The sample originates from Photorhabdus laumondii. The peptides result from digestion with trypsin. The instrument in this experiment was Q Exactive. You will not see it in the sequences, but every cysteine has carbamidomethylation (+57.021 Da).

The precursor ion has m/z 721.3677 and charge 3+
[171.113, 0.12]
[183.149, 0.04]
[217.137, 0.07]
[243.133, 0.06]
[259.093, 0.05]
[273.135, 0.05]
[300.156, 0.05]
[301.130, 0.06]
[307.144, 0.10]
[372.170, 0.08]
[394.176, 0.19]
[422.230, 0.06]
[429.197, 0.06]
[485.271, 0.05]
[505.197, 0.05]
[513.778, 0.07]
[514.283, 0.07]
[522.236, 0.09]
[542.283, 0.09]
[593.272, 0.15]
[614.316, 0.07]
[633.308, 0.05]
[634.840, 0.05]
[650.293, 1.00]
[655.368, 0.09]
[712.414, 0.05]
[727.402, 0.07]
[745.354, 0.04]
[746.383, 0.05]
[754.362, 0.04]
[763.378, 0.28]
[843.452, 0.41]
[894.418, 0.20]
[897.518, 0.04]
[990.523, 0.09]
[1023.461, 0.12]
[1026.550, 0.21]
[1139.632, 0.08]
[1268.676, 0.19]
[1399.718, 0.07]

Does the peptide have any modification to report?
No modifications to list.

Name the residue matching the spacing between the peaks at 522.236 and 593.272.
A gap of 71.036 fits alanine (A), residue mass 71.037.

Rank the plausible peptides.
GLEELLKNELEMLGAQSCK [confident, 99%]

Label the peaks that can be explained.
171.113: b2
243.133: internal LE
259.093: internal EE
300.156: b3
307.144: y2
394.176: y3
429.197: b4
485.271: internal LKNE
513.778: b9++
514.283: a5
522.236: y4
542.283: b5
593.272: y5
634.840: b11++
650.293: y6
655.368: b6
754.362: y13++
763.378: y7
894.418: y8
1023.461: y9
1026.550: b9
1139.632: b10
1268.676: b11
1399.718: b12
Likely co-fragmented peptide: NWAVQAGFANLFPLQACVR, charge 3, m/z 721.37; its peaks: b2 301.130, b3 372.170, y5 633.308, y7 843.452, y8 990.523